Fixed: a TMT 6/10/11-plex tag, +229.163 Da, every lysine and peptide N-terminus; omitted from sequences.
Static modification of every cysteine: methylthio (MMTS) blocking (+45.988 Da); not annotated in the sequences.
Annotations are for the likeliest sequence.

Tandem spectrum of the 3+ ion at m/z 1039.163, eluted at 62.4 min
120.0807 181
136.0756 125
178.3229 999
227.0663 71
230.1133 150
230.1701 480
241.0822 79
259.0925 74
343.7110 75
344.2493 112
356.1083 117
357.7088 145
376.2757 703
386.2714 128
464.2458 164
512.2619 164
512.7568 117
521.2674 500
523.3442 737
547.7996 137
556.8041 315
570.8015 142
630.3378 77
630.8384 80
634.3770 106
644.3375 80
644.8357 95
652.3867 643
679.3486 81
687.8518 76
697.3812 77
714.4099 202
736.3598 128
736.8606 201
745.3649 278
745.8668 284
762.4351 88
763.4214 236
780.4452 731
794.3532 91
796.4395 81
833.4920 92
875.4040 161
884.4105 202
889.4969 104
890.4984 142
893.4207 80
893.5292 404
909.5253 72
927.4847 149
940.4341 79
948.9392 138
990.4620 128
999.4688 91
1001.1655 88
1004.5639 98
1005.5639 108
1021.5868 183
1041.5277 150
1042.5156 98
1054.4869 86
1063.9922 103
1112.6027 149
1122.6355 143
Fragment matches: {"y1 +K": 376.2757, "y2 +F": 523.3442, "y3 +E": 652.3867, "y4 +Q": 780.4452, "y5 +I": 893.5292, "y6 +Q": 1021.5868, "y7 +T": 1122.6355, "b1 +R": 386.2714, "b5": 714.4099, "b5++": 357.7088, "y3-H2O": 634.3770, "y4-H2O": 762.4351, "y4-NH3": 763.4214, "y6-NH3": 1004.5639, "b5-NH3": 697.3812, "b8-H3PO4": 927.4847, "b8-H3PO4++": 464.2458, "b9-H3PO4": 1041.5277, "b9-H3PO4++": 521.2674, "b10-H3PO4++": 570.8015, "b11-H3PO4++": 644.3375, "b12-H3PO4++": 687.8518, "int QT": 230.1133, "F immonium": 120.0807, "cleaved tag": 230.1701, "b11-H3PO4++ M+1": 644.8357, "y6-NH3 M+1": 1005.5639}
Candidate: RAGAEGSS[Phospho]NVFSMFDQTQIQEFK - 65% or RAGAEGS[Phospho]SNVFSMFDQTQIQEFK - 25%
From protein: Myosin regulatory light chain 11 (Myl11, P97457)
Observed mass: 3114.467 Da

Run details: The sample derives from Mus musculus. Sample details: strain: C57BL/6J; material: quadriceps muscle; extract: TiO2 phosphopeptide enrichment (acetyl-lysine flow-through); sex: male; mixed groups: young, aged, aged + Corylin, pooled reference. Peptides were generated by digestion with trypsin. Run on Orbitrap Fusion Lumos.